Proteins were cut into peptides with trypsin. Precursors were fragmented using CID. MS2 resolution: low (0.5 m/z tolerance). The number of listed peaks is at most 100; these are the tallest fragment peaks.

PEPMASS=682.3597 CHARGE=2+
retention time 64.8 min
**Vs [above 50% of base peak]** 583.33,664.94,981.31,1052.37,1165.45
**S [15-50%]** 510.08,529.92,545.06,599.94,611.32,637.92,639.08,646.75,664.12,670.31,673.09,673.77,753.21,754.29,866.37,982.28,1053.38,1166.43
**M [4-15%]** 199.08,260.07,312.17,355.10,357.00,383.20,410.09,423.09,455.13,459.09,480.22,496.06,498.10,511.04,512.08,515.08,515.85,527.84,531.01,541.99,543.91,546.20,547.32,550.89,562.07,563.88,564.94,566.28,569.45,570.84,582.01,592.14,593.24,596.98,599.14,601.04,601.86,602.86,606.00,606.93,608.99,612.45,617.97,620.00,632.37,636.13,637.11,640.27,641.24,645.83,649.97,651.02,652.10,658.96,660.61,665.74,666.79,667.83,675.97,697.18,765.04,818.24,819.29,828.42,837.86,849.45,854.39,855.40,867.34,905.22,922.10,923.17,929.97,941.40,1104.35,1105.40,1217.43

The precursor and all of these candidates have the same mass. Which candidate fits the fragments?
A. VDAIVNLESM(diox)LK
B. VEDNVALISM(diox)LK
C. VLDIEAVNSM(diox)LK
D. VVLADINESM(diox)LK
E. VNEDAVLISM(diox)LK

D
b and y ion matches: 12 for A, 9 for B, 10 for C, 20 for D and 9 for E.

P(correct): 0.90
What each peak is:
b2+	199.08
y2+	260.07
b3+	312.17
a4+	355.10
b4+	383.20
y3+	423.09
b5-H2O+	480.22
b5+	498.10
y4+	510.08
y4+ isotope	511.04
y10++	583.33
b6+	611.32
b6+ isotope	612.45
y5+	639.08
y5+ isotope	640.27
p-H2O++	673.09
y6+	753.21
y6+ isotope	754.29
b8+	854.39
y7+	866.37
y7+ isotope	867.34
b9+	941.40
y8+	981.31
y8+ isotope	982.28
y9+	1052.37
y9+ isotope	1053.38
b10+	1104.35
b10+ isotope	1105.40
y10+	1165.45
y10+ isotope	1166.43
b11+	1217.43